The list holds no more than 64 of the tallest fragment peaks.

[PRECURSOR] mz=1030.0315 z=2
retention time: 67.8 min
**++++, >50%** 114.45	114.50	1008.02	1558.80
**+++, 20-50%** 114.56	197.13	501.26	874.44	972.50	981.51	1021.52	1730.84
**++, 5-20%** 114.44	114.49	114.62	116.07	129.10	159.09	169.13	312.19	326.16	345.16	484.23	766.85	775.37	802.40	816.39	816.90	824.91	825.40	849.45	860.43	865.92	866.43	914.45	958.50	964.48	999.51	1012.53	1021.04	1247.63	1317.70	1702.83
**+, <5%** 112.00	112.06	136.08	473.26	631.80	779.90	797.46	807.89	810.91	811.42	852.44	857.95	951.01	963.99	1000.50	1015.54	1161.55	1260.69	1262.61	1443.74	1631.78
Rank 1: TGWRPGSGFTNTMRVVPVP
How sure: very strong, 99%
Mods: none | Calculated monoisotopic mass: 2058.0469 Da | Precursor error: +0.7 ppm | Backbone bonds with an ion: 11 of 18 | From protein: Pyruvate kinase PKM (PKM, P14618) | Position in protein: 513-531 | Species: Homo sapiens | Residues the ladder does not order: T1-G2, P5-S7, F9-N11, M13-R14, P17-V18
Assignments: y1 = 116.07, y3 = 312.19, y7 = 797.46, y11 = 1260.69, y12 = 1317.70, y15 = 1558.80, y15(2+) = 779.90, y16(2+) = 857.95, y17(2+) = 951.01, b3 = 345.16, b4 = 501.26, b11 = 1161.55, b12 = 1262.61, b12(2+) = 631.80, b14(2+) = 775.37, b15(2+) = 824.91, b16(2+) = 874.44, b18(2+) = 972.50, y2-18 = 197.13, y14-18 = 1443.74, y16-17(2+) = 849.45, b4-17 = 484.23, b14-17(2+) = 766.85, b15-17 = 1631.78, b15-17(2+) = 816.39, b16-17 = 1730.84, b16-17(2+) = 865.92, b17-17(2+) = 914.45, b18-17(2+) = 963.99, a4 = 473.26, parent-18(2+) = 1021.04, parent-17(2+) = 1021.52, W immonium = 159.09, b16-17(2+) M+1 = 866.43

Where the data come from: Organisms in this study: Escherichia coli and Homo sapiens. Recorded for this sample: strain: A549; material: cells. Enzyme: none (no digestion step). Measured on Orbitrap Exploris 480 (HCD).